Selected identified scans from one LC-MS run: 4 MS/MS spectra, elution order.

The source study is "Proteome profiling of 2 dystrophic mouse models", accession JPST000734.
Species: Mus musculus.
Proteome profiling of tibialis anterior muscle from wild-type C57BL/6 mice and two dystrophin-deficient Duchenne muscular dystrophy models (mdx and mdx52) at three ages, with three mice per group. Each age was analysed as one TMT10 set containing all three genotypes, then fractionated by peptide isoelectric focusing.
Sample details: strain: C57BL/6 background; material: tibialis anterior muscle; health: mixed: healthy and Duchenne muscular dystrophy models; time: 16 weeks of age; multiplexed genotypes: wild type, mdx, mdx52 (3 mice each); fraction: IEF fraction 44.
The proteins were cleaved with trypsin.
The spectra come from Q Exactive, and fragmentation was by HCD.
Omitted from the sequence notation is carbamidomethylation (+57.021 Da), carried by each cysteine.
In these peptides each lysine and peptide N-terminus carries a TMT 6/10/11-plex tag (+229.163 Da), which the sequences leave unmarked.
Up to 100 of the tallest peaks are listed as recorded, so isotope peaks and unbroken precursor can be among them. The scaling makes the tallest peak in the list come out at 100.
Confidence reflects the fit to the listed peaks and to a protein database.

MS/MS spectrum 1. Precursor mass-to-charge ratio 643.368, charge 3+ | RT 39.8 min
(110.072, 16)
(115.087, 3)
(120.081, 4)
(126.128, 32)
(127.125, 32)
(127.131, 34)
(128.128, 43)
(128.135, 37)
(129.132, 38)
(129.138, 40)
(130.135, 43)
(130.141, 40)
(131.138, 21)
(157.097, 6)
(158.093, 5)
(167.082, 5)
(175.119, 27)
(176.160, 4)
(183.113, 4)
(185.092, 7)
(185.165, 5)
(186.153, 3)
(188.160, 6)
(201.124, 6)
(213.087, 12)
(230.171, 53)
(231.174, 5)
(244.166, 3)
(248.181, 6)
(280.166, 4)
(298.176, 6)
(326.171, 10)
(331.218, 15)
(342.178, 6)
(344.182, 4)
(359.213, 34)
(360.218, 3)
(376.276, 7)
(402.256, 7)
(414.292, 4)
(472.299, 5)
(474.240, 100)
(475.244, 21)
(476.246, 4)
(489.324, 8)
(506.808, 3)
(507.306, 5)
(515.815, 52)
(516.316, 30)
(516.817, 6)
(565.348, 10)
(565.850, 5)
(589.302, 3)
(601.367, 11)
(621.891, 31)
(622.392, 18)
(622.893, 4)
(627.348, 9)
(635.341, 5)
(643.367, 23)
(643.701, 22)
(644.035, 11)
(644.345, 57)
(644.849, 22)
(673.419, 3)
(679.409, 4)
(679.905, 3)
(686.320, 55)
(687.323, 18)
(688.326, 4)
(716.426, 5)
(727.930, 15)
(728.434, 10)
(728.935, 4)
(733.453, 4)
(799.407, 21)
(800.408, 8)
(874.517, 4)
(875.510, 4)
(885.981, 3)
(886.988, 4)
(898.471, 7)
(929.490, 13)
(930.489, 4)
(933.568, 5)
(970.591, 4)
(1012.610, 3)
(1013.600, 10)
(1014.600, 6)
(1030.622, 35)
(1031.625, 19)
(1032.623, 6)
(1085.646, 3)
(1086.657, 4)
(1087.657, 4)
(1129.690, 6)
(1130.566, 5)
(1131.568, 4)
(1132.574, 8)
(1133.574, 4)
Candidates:
1. EDPN[Deamidated]LVPSISNKR, probability 99%
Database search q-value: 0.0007
Observed mass: 1927.082 Da
Labelled peaks: 126.128 -> reporter; 127.125 -> reporter; 127.131 -> reporter; 128.128 -> reporter; 128.135 -> reporter; 129.132 -> reporter; 129.138 -> reporter; 130.135 -> reporter; 130.141 -> reporter; 131.138 -> reporter; 157.097 -> PS-CO internal; 158.093 -> y1-NH3+; 167.082 -> PS-H2O internal; 175.119 -> y1+; 183.113 -> SI-H2O internal; 185.092 -> PS internal; 201.124 -> SI internal; 213.087 -> DP internal; 230.171 -> whole tag; 231.174 -> whole tag iso1; 280.166 -> PSI-H2O internal; 298.176 -> PSI internal; 326.171 -> PN[Deamidated]L internal; 331.218 -> a1+; 359.213 -> b1+; 360.218 -> b1+ iso1; 474.240 -> b2+; 475.244 -> b2+ iso1; 476.246 -> b2+ iso2; 506.808 -> y7-H2O++; 507.306 -> y7-NH3++; 515.815 -> y7++; 516.316 -> y7++ iso1; 516.817 -> y7++ iso2; 565.348 -> y8++; 565.850 -> y8++ iso1; 621.891 -> y9++; 622.392 -> y9++ iso1; 622.893 -> y9++ iso2; 643.367 -> prec+++; 643.701 -> prec+++ iso1; 644.035 -> prec+++ iso2; 679.409 -> y10++; 679.905 -> y10++ iso1; 686.320 -> b4+; 687.323 -> b4+ iso1; 688.326 -> b4+ iso2; 716.426 -> y4-NH3+; 727.930 -> y11++; 728.434 -> y11++ iso1; 728.935 -> y11++ iso2; 733.453 -> y4+; 799.407 -> b5+; 800.408 -> b5+ iso1; 898.471 -> b6+; 933.568 -> y6+; 1012.610 -> y7-H2O+; 1013.600 -> y7-NH3+; 1014.600 -> y7-NH3+ iso1; 1030.622 -> y7+; 1031.625 -> y7+ iso1; 1032.623 -> y7+ iso2; 1129.690 -> y8+

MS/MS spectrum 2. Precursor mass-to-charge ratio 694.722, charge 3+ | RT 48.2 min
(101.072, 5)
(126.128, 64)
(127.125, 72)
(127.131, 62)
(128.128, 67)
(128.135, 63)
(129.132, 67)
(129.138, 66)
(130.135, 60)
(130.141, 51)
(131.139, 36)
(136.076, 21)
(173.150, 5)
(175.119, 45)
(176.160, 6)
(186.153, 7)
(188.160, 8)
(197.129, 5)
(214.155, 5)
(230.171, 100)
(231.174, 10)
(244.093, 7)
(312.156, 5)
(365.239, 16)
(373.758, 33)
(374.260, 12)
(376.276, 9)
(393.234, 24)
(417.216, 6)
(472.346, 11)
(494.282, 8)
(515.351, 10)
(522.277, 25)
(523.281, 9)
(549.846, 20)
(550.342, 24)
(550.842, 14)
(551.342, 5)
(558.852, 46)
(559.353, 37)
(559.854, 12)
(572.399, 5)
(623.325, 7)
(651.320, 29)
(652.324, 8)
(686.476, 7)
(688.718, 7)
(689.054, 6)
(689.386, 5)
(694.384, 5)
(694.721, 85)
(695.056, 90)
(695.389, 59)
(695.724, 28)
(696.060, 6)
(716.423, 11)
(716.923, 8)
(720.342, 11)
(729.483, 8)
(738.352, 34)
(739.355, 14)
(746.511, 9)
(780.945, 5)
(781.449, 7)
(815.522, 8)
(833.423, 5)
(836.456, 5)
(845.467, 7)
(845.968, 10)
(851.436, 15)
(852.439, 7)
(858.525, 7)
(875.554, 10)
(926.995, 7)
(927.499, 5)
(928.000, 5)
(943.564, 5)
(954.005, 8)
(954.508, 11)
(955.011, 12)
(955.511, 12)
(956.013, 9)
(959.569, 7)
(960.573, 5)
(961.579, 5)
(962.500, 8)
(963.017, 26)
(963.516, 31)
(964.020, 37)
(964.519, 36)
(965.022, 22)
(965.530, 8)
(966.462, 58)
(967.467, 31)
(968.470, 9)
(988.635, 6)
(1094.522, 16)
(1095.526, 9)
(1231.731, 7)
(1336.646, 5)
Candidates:
1. YEESLDQLETLKR, probability 99%
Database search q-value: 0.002
Observed mass: 2081.144 Da
Labelled peaks: 101.072 -> imm(Q); 126.128 -> reporter; 127.125 -> reporter; 127.131 -> reporter; 128.128 -> reporter; 128.135 -> reporter; 129.132 -> reporter; 129.138 -> reporter; 130.135 -> reporter; 130.141 -> reporter; 131.139 -> reporter; 136.076 -> imm(Y); 175.119 -> y1+; 230.171 -> whole tag; 231.174 -> whole tag iso1; 244.093 -> DQ internal; 365.239 -> a1+; 373.758 -> y4++; 374.260 -> y4++ iso1; 393.234 -> b1+; 494.282 -> a2+; 515.351 -> y2-NH3+; 522.277 -> b2+; 523.281 -> b2+ iso1; 549.846 -> y7-H2O++; 550.342 -> y7-NH3++; 550.842 -> y7-NH3++ iso1; 551.342 -> y7-NH3++ iso2; 558.852 -> y7++; 559.353 -> y7++ iso1; 559.854 -> y7++ iso2; 572.399 -> TLK internal; 623.325 -> a3+; 651.320 -> b3+; 652.324 -> b3+ iso1; 688.718 -> prec-H2O+++; 689.054 -> prec-H2O+++ iso1; 689.386 -> prec-H2O+++ iso2; 694.721 -> prec+++; 695.056 -> prec+++ iso1; 695.389 -> prec+++ iso2; 695.724 -> prec+++ iso3; 716.423 -> y10++; 716.923 -> y10++ iso1; 720.342 -> b4-H2O+; 729.483 -> y4-NH3+; 738.352 -> b4+; 739.355 -> b4+ iso1; 746.511 -> y4+; 780.945 -> y11++; 781.449 -> y11++ iso1; 833.423 -> b5-H2O+; 836.456 -> y12-H2O++; 845.467 -> y12++; 845.968 -> y12++ iso1; 851.436 -> b5+; 852.439 -> b5+ iso1; 858.525 -> y5-NH3+; 875.554 -> y5+; 966.462 -> b6+; 967.467 -> b6+ iso1; 968.470 -> b6+ iso2; 988.635 -> y6+; 1094.522 -> b7+; 1095.526 -> b7+ iso1; 1231.731 -> y8+; 1336.646 -> b9+

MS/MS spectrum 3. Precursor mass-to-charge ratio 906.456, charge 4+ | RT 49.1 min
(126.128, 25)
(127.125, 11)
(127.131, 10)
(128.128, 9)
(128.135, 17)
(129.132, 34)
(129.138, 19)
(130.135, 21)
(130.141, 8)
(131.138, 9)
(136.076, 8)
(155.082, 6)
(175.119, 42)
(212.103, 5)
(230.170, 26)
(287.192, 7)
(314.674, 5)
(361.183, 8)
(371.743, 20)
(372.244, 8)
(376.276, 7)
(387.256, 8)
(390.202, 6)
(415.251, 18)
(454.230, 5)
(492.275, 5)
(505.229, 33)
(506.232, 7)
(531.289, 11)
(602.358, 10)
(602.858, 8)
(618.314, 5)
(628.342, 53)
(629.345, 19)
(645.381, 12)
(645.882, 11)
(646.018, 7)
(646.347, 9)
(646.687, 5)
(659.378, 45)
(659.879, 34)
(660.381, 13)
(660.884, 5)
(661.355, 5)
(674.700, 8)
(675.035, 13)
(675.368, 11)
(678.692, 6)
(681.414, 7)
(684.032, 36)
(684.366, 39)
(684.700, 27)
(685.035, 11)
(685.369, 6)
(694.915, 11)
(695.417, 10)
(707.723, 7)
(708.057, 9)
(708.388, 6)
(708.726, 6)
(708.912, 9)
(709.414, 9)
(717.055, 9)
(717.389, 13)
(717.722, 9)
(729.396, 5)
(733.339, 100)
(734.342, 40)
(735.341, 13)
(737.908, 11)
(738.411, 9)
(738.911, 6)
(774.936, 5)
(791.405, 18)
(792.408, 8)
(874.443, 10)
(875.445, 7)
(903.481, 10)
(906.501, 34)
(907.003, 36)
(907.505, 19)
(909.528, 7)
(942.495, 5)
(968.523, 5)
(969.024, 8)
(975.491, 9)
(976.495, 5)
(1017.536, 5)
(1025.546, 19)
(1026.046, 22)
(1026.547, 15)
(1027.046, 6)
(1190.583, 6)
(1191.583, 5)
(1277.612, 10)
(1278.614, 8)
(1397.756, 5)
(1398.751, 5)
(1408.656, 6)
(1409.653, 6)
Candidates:
1. CDIDIRKDLYANNVMSGGTTM[Oxidation]YPGIADR picked at isotope +2, probability 98%
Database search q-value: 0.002
Observed mass: 3621.795 Da (M+2 peak)
Labelled peaks: 126.128 -> reporter; 127.125 -> reporter; 127.131 -> reporter; 128.128 -> reporter; 128.135 -> reporter; 129.132 -> reporter; 129.138 -> reporter; 130.135 -> reporter; 130.141 -> reporter; 131.138 -> reporter; 136.076 -> imm(Y); 155.082 -> PG internal; 175.119 -> y1+; 230.170 -> whole tag; 314.674 -> y6++; 361.183 -> y3+; 390.202 -> b1+; 454.230 -> PGIAD internal; 492.275 -> b8+++; 505.229 -> b2+; 506.232 -> b2+ iso1; 531.289 -> y5+; 618.314 -> b3+; 628.342 -> y6+; 629.345 -> y6+ iso1; 646.018 -> b12+++; 646.347 -> b12+++ iso1; 646.687 -> b12+++ iso2; 684.032 -> b13+++; 684.366 -> b13+++ iso1; 684.700 -> b13+++ iso2; 685.035 -> b13+++ iso3; 717.055 -> b14+++; 717.389 -> b14+++ iso1; 717.722 -> b14+++ iso2; 729.396 -> b8-NH3++; 733.339 -> b4+; 734.342 -> b4+ iso1; 735.341 -> b4+ iso2; 737.908 -> b8++; 738.411 -> b8++ iso1; 738.911 -> b8++ iso2; 791.405 -> y7+; 792.408 -> y7+ iso1; 874.443 -> y8-CH4SO+; 875.445 -> y8-CH4SO+ iso1; 968.523 -> b12++; 969.024 -> b12++ iso1; 975.491 -> y9-CH4SO+; 976.495 -> y9-CH4SO+ iso1; 1025.546 -> b13++; 1026.046 -> b13++ iso1; 1026.547 -> b13++ iso2; 1027.046 -> b13++ iso3; 1190.583 -> y12-CH4SO+; 1191.583 -> y12-CH4SO+ iso1; 1277.612 -> y13-CH4SO+; 1278.614 -> y13-CH4SO+ iso1; 1408.656 -> y14-CH4SO+; 1409.653 -> y14-CH4SO+ iso1

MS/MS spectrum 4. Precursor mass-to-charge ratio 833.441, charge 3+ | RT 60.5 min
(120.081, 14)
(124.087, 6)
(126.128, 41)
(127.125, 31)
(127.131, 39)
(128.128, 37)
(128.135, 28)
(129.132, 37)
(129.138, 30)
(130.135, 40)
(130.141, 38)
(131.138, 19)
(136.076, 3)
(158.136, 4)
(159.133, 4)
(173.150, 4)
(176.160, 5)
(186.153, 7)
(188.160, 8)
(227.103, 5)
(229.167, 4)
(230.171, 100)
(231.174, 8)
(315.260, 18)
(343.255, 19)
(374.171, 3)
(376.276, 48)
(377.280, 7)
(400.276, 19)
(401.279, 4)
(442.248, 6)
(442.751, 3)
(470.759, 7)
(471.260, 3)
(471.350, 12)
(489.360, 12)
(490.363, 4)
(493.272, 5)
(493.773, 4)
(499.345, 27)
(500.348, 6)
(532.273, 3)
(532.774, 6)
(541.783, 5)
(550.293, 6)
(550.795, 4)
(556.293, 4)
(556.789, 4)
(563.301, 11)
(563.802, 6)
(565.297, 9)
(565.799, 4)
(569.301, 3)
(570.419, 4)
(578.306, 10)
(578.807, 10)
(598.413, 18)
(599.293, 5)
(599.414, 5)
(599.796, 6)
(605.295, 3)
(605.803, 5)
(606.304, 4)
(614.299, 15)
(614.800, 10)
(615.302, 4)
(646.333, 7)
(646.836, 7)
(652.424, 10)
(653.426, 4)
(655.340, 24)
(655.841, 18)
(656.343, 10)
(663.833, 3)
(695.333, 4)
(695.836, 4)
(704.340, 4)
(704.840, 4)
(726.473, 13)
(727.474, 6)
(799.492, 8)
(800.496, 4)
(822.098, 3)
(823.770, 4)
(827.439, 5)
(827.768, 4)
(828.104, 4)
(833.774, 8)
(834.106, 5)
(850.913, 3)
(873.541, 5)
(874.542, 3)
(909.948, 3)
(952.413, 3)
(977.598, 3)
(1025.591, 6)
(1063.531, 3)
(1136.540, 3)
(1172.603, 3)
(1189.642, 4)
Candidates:
1. IGVVQFSNDVFPEFYLK and a calcium ion in place of two protons (+37.947 Da), position not fixed by the fragments, probability 90%
Observed mass: 2497.301 Da
Labelled peaks: 120.081 -> imm(F); 126.128 -> reporter; 127.125 -> reporter; 127.131 -> reporter; 128.128 -> reporter; 128.135 -> reporter; 129.132 -> reporter; 129.138 -> reporter; 130.135 -> reporter; 130.141 -> reporter; 131.138 -> reporter; 136.076 -> imm(Y); 230.171 -> whole tag; 231.174 -> whole tag iso1; 315.260 -> a1+; 343.255 -> b1+; 376.276 -> y1+; 377.280 -> y1+ iso1; 400.276 -> b2+; 401.279 -> b2+ iso1; 471.350 -> a3+; 489.360 -> y2+; 490.363 -> y2+ iso1; 499.345 -> b3+; 500.348 -> b3+ iso1; 532.273 -> y6++; 570.419 -> a4+; 598.413 -> b4+; 599.414 -> b4+ iso1; 605.803 -> y7++; 606.304 -> y7++ iso1; 646.333 -> y8-H2O++; 646.836 -> y8-H2O++ iso1; 652.424 -> y3+; 653.426 -> y3+ iso1; 655.340 -> y8++; 655.841 -> y8++ iso1; 656.343 -> y8++ iso2; 704.340 -> y9-NH3++; 704.840 -> y9-NH3++ iso1; 726.473 -> b5+; 727.474 -> b5+ iso1; 799.492 -> y4+; 800.496 -> y4+ iso1; 827.439 -> prec-H2O+++; 827.768 -> prec-H2O+++ iso1; 828.104 -> prec-H2O+++ iso2; 873.541 -> b6+; 874.542 -> b6+ iso1; 1063.531 -> y6+; 1189.642 -> b9+